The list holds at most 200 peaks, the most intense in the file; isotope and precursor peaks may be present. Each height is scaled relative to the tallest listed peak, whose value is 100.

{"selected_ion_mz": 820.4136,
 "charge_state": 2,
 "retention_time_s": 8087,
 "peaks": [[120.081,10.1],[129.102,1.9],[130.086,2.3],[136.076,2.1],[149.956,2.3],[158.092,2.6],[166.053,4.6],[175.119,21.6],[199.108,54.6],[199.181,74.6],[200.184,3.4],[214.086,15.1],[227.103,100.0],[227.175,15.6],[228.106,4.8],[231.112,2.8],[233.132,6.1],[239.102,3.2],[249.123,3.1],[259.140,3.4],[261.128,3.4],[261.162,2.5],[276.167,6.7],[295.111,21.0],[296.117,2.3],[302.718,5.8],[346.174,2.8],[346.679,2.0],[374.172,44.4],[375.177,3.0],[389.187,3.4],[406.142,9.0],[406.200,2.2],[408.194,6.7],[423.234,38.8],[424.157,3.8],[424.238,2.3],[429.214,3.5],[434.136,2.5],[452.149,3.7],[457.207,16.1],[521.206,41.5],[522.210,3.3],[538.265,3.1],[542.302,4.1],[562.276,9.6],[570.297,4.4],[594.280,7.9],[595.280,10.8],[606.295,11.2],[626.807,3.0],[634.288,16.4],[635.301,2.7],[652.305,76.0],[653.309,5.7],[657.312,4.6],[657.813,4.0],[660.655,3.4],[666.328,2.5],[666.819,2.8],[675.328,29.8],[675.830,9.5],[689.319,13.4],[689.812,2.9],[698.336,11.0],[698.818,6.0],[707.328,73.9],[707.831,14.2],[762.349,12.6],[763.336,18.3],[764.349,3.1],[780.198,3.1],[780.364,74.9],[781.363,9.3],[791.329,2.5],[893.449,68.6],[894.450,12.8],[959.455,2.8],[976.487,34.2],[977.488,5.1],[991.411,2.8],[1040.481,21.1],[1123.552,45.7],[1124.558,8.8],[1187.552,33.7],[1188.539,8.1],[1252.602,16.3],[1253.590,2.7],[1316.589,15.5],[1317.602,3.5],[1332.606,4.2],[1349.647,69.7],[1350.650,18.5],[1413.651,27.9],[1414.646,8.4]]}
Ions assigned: y1 175.119 | y2 276.167 | y3 423.234 | y4 538.265 | y5 595.280 | y6 652.305 | y7 780.364 | y8 893.449 | y9 1040.481 | y10 1187.552 | y10²⁺ 594.280 | y11 1316.589 | y12 1413.651 | y12²⁺ 707.328 | b2 227.175 | y1-NH3 158.092 | y2-NH3 259.140 | y6-H2O 634.288 | y7-H2O 762.349 | y7-NH3 763.336 | y9-CH4SO 976.487 | y10-CH4SO 1123.552 | y11-CH4SO 1252.602 | y12-CH4SO 1349.647 | y12-CH4SO²⁺ 675.328 | y12-NH3²⁺ 698.818 | a2 199.181 | int PE-CO 199.108 | int PE 227.103 | int FT-H2O 231.112 | int M[+15.9949]I-CO 233.132 | int FT 249.123 | int M[+15.9949]I 261.128 | int FM[+15.9949] 295.111 | int PEF 374.172 | int M[+15.9949]IQ 389.187 | int EFM[+15.9949]-H2O 406.142 | int FM[+15.9949]I 408.194 | int EFM[+15.9949] 424.157 | int PEFM[+15.9949] 521.206 | imm(F) 120.081 | a2 iso1 200.184 | int PE iso1 228.106 | int FM[+15.9949] iso1 296.117 | int PEF iso1 375.177 | y3 iso1 424.238 | int PEFM[+15.9949] iso1 522.210 | y6 iso1 653.309 | y12-CH4SO²⁺ iso1 675.830 | y12²⁺ iso1 707.831 | y7 iso1 781.363 | y8 iso1 894.450 | y9-CH4SO iso1 977.488 | y10-CH4SO iso1 1124.558 | y11 iso1 1317.602 | y12-CH4SO iso1 1350.650 | y12 iso1 1414.646
Hits:
- IIPEFM[+15.9949]IQGGDFTR	high
Modified residues: oxidation on M6
Chemical formula: C74H114N18O22S
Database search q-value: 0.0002
Precursor neutral mass: 1638.813 Da

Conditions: The study covers Caenorhabditis elegans and Homo sapiens. The proteins were cleaved with trypsin. The mass spectrometer used was Q Exactive HF, with HCD as the fragmentation method.